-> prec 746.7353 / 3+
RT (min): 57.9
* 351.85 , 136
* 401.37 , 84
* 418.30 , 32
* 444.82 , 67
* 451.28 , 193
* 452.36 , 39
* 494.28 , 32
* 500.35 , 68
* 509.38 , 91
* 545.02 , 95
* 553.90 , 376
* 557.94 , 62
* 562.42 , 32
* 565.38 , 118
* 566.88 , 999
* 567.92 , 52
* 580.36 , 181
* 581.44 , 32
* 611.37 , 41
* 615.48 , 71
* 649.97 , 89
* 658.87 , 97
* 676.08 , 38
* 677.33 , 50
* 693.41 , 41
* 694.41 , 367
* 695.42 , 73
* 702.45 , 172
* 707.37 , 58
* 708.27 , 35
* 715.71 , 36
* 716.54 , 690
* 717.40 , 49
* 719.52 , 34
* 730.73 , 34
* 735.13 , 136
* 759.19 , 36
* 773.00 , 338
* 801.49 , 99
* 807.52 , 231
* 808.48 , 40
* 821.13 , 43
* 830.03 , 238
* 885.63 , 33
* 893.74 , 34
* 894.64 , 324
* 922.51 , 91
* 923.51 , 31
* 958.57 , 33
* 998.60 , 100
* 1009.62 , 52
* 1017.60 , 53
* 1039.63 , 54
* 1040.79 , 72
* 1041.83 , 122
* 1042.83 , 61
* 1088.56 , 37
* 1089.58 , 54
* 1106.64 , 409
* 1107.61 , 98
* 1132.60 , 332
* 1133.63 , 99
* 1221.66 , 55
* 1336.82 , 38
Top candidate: (tmtpro)-LFHVSEDPSDLNEK(tmtpro)
Certainty: 99%
Other candidates: none
Formula: C87[13C]14H158N20[15N]4O32; Monoisotopic mass: 2237.1825 Da; Error: +0.7 ppm; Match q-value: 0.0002; Protein's organism: Homo sapiens; Residues whose order the peaks leave open: none
Peak assignments:
| m/z | ion |
|---|---|
| 566.88 | b7^2 |
| 716.54 | b10^2 |
| 1106.64 | y7 |
| 553.90 | y7^2 |
| 694.41 | y3 |
| 773.00 | b11^2 |
| 1132.60 | b7 |
| 894.64 | b13^2 |
| 830.03 | b12^2 |
| 807.52 | y4 |
| 451.28 | y1 |
| 580.36 | y2 |
| 702.45 | b3 |
| 351.85 | b3^2 |
| 565.38 | b2 |
| 801.49 | b4 |
| 1133.63 | b7 13C |
| 1107.61 | y7 13C |
| 658.87 | b9^2 |
| 545.02 | y7-H2O^2 |
| 509.38 | b6^2 |
| 922.51 | y5 |
| 649.97 | b9-H2O^2 |
| 401.37 | b4^2 |
| 695.42 | y3 13C |
| 615.48 | b8^2 |
| 444.82 | b5^2 |
| 707.37 | b10-H2O^2 |
| 1221.66 | y8 |
| 1089.58 | y7-NH3 |
| 1017.60 | b6 |
| 1009.62 | y6 |
| 611.37 | y8^2 |
| 808.48 | y4 13C |
| 452.36 | y1 13C |
| 676.08 | y9^2 |
| 1088.56 | y7-H2O |
| 719.52 | y10^2 |
| 562.42 | y2-H2O |
| 418.30 | b1 |
| 581.44 | y2 13C |
| 923.51 | y5 13C |

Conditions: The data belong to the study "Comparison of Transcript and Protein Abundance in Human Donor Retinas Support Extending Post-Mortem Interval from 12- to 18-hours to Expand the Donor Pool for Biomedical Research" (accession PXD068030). Taxonomy: Homo sapiens. Sample conditions: material: retina (macular punch inferior to fovea); mixed in multiplex: post-mortem interval 12 h and 18 h, 7 donors; fraction: high pH fraction 27% acetonitrile. The protein sample was treated with trypsin for digestion. Acquired on Orbitrap Eclipse with CID. Fragments were measured at unit resolution, so match them within 0.5 m/z.